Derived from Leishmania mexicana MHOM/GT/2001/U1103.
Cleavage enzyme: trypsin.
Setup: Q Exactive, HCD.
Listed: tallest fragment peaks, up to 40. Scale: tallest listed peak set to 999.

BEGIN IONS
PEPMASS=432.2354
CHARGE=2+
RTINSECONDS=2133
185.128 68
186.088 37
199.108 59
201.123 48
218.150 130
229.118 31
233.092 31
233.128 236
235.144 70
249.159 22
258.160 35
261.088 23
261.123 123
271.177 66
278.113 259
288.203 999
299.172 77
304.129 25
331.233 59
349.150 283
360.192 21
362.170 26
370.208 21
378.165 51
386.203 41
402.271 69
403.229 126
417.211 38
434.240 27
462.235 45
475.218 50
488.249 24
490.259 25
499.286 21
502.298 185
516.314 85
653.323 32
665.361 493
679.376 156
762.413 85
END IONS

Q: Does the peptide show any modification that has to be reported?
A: None to report.

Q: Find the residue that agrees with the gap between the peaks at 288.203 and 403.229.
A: Measured gap 115.026 versus residue mass 115.027: a match to aspartate (D).

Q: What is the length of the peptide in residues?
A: It contains 7 residues.

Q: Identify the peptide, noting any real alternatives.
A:
  TPYVDLR | near certain, 99%

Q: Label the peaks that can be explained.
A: y2 +LR at 288.203 | y3 +D at 403.229 | y4 +V at 502.298 | y5 +Y at 665.361 | y6 +P at 762.413 | b2 +TP at 199.108 | b3 +Y at 362.170 | y2-NH3 at 271.177 | y3-NH3 at 386.203 | DL-CO internal at 201.123 | DL internal at 229.118 | PY-CO internal at 233.128 | PY internal at 261.123 | PYV internal at 360.192 | YVD internal at 378.165 | PYVD internal at 475.218
Probable co-eluting peptide: ALYNALAK (2+, m/z 432.25): b2 at 185.128 | y2 at 218.150 | y3 at 331.233 | y4 at 402.271 | b4 at 462.235 | y5 at 516.314 | y6 at 679.376